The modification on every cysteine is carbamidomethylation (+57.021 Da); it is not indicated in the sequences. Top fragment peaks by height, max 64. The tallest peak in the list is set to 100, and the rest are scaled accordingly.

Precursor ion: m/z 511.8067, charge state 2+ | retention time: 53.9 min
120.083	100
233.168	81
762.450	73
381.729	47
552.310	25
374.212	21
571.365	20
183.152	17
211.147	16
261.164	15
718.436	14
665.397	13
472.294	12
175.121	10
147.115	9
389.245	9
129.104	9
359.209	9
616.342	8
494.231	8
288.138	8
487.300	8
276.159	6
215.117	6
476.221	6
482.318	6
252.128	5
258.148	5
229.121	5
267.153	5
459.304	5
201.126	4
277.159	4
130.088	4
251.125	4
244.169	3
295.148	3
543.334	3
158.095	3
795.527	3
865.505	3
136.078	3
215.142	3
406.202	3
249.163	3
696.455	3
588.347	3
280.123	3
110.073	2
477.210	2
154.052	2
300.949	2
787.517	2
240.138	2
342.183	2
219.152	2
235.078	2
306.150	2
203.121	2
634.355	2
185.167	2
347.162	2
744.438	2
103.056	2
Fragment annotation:
y1: 147.115
y2: 276.159
y3: 389.245
y4: 552.310
y5: 665.397
y6: 762.450
y6++: 381.729
b2: 261.164
y1-H2O: 129.104
y1-NH3: 130.088
y2-H2O: 258.148
y6-H2O: 744.438
a2: 233.168
int(LP-CO): 183.152
int(LP): 211.147
int(LY-CO): 249.163
int(LY): 277.159
int(PLY): 374.212
int(YLE): 406.202
int(LPLY): 487.300
int(PLYLE): 616.342
imm. F: 120.083
imm. Y: 136.078
Top candidate: FLPLYLEK
Estimated probability: 99%
Calculated mass: 1021.5848 Da; Share of listed intensity explained: 72%; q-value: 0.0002; Protein: Pyruvate, phosphate dikinase (ppdK, A0A2X0QBX0); Precursor neutral mass: 1021.599 Da; Residues the ladder does not order: F1-L2
Probable second peptide in the scan: ASFFVLPSR/2 at m/z 512.29, with y1 175.121, b3 306.150, y3 359.209, y4 472.294, y5 571.365, y6 718.436, y7 865.505

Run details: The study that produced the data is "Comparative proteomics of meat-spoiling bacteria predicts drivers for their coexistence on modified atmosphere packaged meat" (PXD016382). Sample conditions: material: bacterial cells; medium: meat simulation medium; time: exponential growth phase. The peptides result from digestion with trypsin. Acquisition details: instrument Q Exactive HF-X, fragmentation HCD.